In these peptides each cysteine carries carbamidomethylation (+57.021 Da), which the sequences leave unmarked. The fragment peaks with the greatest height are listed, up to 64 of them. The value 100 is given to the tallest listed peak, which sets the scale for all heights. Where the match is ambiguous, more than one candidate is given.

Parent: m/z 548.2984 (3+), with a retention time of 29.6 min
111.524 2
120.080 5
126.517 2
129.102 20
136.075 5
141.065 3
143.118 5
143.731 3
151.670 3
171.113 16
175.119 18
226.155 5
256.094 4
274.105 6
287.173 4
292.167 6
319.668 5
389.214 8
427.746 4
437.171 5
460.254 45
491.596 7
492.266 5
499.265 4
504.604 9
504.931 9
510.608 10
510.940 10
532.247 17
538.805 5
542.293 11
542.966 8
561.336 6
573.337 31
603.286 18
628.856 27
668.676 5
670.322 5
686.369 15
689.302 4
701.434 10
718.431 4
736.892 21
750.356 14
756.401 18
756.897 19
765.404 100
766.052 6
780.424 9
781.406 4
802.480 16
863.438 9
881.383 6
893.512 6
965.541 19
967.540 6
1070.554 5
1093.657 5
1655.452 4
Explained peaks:
immonium Y: 136.075
a2: 143.118
b2: 171.113
y1: 175.119
int GTD-H2O: 256.094
int GTD: 274.105
y5++: 287.173
int YK: 292.167
y3: 389.214
int GTDY: 437.171
y4: 460.254
y12+++: 491.596
y13+++: 510.608
y13+++ iso1: 510.940
b5-H2O: 532.247
y9-NH3++: 538.805
prec-H2O+++: 542.293
y5: 573.337
y10++: 628.856
y11++: 686.369
y6: 701.434
y12++: 736.892
y13-H2O++: 756.401
y13-NH3++: 756.897
y13++: 765.404
y7: 802.480
y8: 965.541
b9: 1070.554
Candidates:
  IGTDYKYTKIAVDR, 99%
Theoretical neutral mass: 1641.8726 Da
Bond coverage: 11 of 13
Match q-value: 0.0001
Source protein: Semaphorin-3C (SEMA3C, Q99985)
Protein's organism: Homo sapiens
Precursor neutral mass: 1641.873 Da

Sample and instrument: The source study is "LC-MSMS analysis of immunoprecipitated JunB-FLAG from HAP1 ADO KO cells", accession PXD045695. The sample under study is from Homo sapiens. Experimental condition: strain: HAP1; material: cells; genotype: ADO knockout, transfected with JUNB-FLAG plasmid; health: chronic myelogenous leukemia derived cell line; treatment: non-targeting control siRNA; dose: 25 nM siRNA; medium: IMDM; extract: JUNB-FLAG immunoprecipitation (Flag-Trap), Arg-C digest. Instrument: Orbitrap Eclipse, HCD.